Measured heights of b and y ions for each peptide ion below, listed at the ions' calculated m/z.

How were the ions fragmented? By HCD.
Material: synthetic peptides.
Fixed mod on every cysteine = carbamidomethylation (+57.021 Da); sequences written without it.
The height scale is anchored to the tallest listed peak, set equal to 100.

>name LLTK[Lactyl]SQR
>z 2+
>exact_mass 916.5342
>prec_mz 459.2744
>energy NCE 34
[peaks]
175.119	23 [y1]
227.175	10 [b2]
295.666	2 [y4++]
303.178	3 [y2]
328.223	1 [b3]
346.190	5 [y5++]
390.210	22 [y3]
402.732	1 [y6++]
590.326	21 [y4]
691.373	100 [y5]
804.457	21 [y6]

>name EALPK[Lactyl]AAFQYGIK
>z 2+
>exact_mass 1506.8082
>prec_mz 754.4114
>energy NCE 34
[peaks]
147.113	20 [y1]
201.087	59 [b2]
260.197	4 [y2]
314.171	4 [b3]
317.218	9 [y3]
480.282	17 [y4]
549.303	6 [y9++]
597.830	100 [y10++]
608.340	12 [y5]
654.372	6 [y11++]
755.409	12 [y6]
826.446	30 [y7]
897.483	63 [y8]
1097.599	27 [y9]
1194.652	80 [y10]

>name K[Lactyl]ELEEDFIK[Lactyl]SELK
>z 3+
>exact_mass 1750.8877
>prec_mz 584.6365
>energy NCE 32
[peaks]
147.113	18 [y1]
260.197	18 [y2]
286.650	1 [b4++]
330.166	29 [b2]
338.697	7 [y5++]
351.171	1 [b5++]
389.239	5 [y3]
395.239	15 [y6++]
408.685	1 [b6++]
443.250	22 [b3]
468.774	4 [y7++]
476.271	45 [y4]
526.287	1 [y8++]
572.293	16 [b4]
638.819	1 [b9++]
655.330	1 [y10++]
676.388	100 [y5]
682.335	1 [b10++]
701.335	11 [b5]
776.393	1 [y12++]
789.472	30 [y6]
816.362	31 [b6]
936.540	8 [y7]
963.431	9 [b7]
1051.567	2 [y8]
1076.515	2 [b8]
1180.610	1 [y9]
1276.631	1 [b9]
1363.663	1 [b10]
1492.705	1 [b11]

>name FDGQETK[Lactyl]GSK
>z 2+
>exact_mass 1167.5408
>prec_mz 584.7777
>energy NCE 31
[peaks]
147.113	76 [y1]
234.145	15 [y2]
263.103	65 [b2]
291.166	35 [y3]
320.124	19 [b3]
448.183	4 [b4]
453.730	6 [y8++]
468.209	26 [b8++]
491.282	90 [y4]
511.243	12 [y9++]
577.225	4 [b5]
592.330	68 [y5]
678.273	8 [b6]
721.373	77 [y6]
849.431	17 [y7]
906.453	100 [y8]
1021.480	39 [y9]

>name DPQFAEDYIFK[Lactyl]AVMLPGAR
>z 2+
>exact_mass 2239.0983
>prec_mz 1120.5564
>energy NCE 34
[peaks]
175.119	23 [y1]
213.087	10 [b2]
341.146	37 [b3]
400.230	100 [y4]
488.214	31 [b4]
513.314	30 [y5]
559.251	14 [b5]
644.355	30 [y6]
688.294	15 [b6]
743.423	27 [y7]
803.321	14 [b7]
814.460	35 [y8]
966.384	17 [b8]
1014.576	27 [y9]
1161.645	75 [y10]
1274.729	40 [y11]
1437.792	29 [y12]
1552.819	26 [y13]
1681.862	25 [y14]
1752.899	26 [y15]
1899.967	14 [y16]

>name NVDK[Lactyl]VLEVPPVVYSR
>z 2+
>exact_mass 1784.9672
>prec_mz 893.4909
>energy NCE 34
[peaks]
175.119	30 [y1]
214.119	20 [b2]
262.151	4 [y2]
329.146	9 [b3]
425.214	9 [y3]
524.283	6 [y4]
529.262	18 [b4]
582.319	2 [b10++]
628.330	8 [b5]
720.404	3 [y6]
741.414	3 [b6]
817.457	100 [y7]
870.457	4 [b7]
916.525	38 [y8]
1045.568	31 [y9]
1158.652	58 [y10]
1257.720	26 [y11]
1457.836	4 [y12]
1572.863	8 [y13]

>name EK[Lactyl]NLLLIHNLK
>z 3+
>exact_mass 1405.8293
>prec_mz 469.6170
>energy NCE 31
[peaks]
147.113	29 [y1]
256.153	31 [y4++]
260.197	7 [y2]
312.695	15 [y5++]
330.166	14 [b2]
369.237	18 [y6++]
374.240	31 [y3]
425.779	18 [y7++]
444.209	27 [b3]
448.776	1 [b7++]
482.321	4 [y8++]
511.299	100 [y4]
517.306	1 [b8++]
539.343	22 [y9++]
557.293	27 [b4]
624.383	64 [y5]
670.377	12 [b5]
737.467	68 [y6]
783.461	5 [b6]
850.551	25 [y7]
896.545	1 [b7]
963.635	3 [y8]
1077.678	1 [y9]

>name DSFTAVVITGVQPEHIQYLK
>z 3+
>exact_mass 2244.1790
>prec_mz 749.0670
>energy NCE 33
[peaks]
147.113	24 [y1]
203.066	12 [b2]
260.197	7 [y2]
350.135	5 [b3]
423.260	4 [y3]
451.182	10 [b4]
514.282	7 [y8++]
522.219	10 [b5]
551.319	11 [y4]
621.288	7 [b6]
656.356	10 [y11++]
664.403	6 [y5]
706.880	23 [y12++]
763.422	12 [y13++]
801.462	12 [y6]
812.956	7 [y14++]
948.533	33 [y17++]
1027.557	100 [y8]
1155.616	14 [y9]
1254.684	10 [y10]
1311.706	29 [y11]
1412.753	29 [y12]
1525.837	11 [y13]
1624.906	4 [y14]

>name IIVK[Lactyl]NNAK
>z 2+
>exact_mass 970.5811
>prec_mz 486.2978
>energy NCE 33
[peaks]
147.113	5 [y1]
218.150	5 [y2]
227.175	26 [b2]
332.193	9 [y3]
373.214	10 [y6++]
429.756	1 [y7++]
446.236	25 [y4]
646.352	44 [y5]
745.420	100 [y6]
858.504	19 [y7]

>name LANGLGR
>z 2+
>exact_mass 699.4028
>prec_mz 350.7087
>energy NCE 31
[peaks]
175.119	6 [y1]
185.128	34 [b2]
201.627	1 [y4++]
232.140	9 [y2]
258.648	1 [y5++]
345.224	5 [y3]
356.193	1 [b4]
402.246	30 [y4]
469.277	1 [b5]
516.289	100 [y5]
587.326	59 [y6]